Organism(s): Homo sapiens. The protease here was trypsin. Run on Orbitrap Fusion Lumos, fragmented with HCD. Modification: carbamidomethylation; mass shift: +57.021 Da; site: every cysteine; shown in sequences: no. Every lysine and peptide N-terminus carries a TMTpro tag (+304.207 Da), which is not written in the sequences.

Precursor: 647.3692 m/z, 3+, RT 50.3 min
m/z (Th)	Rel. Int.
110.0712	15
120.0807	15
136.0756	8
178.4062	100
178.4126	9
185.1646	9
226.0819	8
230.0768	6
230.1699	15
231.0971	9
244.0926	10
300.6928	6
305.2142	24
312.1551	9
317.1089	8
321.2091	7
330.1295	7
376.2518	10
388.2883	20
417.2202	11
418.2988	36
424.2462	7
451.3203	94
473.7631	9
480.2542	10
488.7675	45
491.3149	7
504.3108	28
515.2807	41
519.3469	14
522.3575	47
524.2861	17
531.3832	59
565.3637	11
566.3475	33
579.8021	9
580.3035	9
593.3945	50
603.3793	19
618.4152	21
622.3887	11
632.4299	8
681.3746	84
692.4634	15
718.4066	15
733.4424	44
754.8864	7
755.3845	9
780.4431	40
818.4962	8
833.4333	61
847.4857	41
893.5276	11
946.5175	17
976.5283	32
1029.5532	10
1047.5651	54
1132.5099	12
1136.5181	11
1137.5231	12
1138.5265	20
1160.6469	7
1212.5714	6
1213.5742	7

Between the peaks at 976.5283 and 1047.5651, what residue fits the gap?
The spacing of 71.0368 matches alanine (A), whose residue mass is 71.0371.

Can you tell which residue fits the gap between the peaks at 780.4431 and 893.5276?
A residue mass of 113.0841, that of leucine or isoleucine (L/I), matches the observed gap of 113.0845.

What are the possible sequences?
LISDNEALVDDK
Reliability: confident

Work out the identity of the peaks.
451.3203: y1 | 566.3475: y2 | 681.3746: y3 | 780.4431: y4 | 893.5276: y5 | 418.2988: b1 | 531.3832: b2 | 618.4152: b3 | 733.4424: b4 | 847.4857: b5 | 976.5283: b6 | 1047.5651: b7 | 1160.6469: b8 | 1029.5532: b7-H2O | 317.1089: internal-SDN | 330.1295: internal-VDD | 305.2142: tag ion

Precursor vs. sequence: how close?
The error is +5.1 ppm relative to the theoretical m/z of 647.3659.

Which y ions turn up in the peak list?
y1, y2, y3, y4 and y5.

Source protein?
Zinc finger protein 40 (HIVEP1, P15822), residues 751 to 762.

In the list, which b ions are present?
b1, b2, b3, b4, b5, b6, b7 and b8.